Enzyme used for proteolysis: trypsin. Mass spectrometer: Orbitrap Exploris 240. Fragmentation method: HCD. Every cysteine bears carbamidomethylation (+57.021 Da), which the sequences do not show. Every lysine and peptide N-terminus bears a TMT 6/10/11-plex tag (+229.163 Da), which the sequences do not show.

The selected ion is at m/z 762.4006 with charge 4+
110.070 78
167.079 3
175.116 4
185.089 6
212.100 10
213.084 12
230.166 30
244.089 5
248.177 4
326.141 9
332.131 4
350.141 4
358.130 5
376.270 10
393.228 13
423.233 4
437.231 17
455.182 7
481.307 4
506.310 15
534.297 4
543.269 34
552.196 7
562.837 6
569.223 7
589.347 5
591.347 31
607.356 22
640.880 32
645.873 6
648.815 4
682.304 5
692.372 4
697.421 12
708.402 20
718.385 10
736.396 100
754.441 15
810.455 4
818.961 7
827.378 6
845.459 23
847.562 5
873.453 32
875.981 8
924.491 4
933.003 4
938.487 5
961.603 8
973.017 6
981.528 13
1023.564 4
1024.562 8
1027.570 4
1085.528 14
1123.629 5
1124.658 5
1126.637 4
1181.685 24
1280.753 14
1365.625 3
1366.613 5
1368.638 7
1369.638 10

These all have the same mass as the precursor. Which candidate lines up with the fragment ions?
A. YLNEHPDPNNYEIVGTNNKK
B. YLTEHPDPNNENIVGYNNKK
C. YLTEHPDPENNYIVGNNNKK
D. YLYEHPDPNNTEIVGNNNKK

YLTEHPDPNNENIVGYNNKK, candidate B.

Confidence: 99%
Annotated peaks: immonium H 110.070, internal PD-CO 185.089, internal PN 212.100, internal PD 213.084, intact tag 230.166, internal NE 244.089, internal PNN 326.141, internal HPD 350.141, internal NNE 358.130, y(1) 376.270, b(1) 393.228, b(5)(2+) 437.231, internal PNNE 455.182, y(4)(2+) 481.307, b(2) 506.310, b(7)(2+) 543.269, y(5)(2+) 562.837, internal PNNEN 569.223, b(3)-H2O 589.347, y(6)(2+) 591.347, b(3) 607.356, y(7)(2+) 640.880, b(9)(2+) 648.815, internal PNNENI 682.304, y(8)(2+) 697.421, a(4) 708.402, b(4)-H2O 718.385, b(4) 736.396, y(9)(2+) 754.441, y(10)-NH3(2+) 810.455, y(10)(2+) 818.961, b(12)(2+) 827.378, a(5) 845.459, y(3) 847.562, b(5) 873.453, y(11)(2+) 875.981, y(12)-NH3(2+) 924.491, y(12)(2+) 933.003, y(4) 961.603, y(13)-NH3(2+) 973.017, y(13)(2+) 981.528, b(7) 1085.528, y(5) 1124.658, y(6) 1181.685, y(7) 1280.753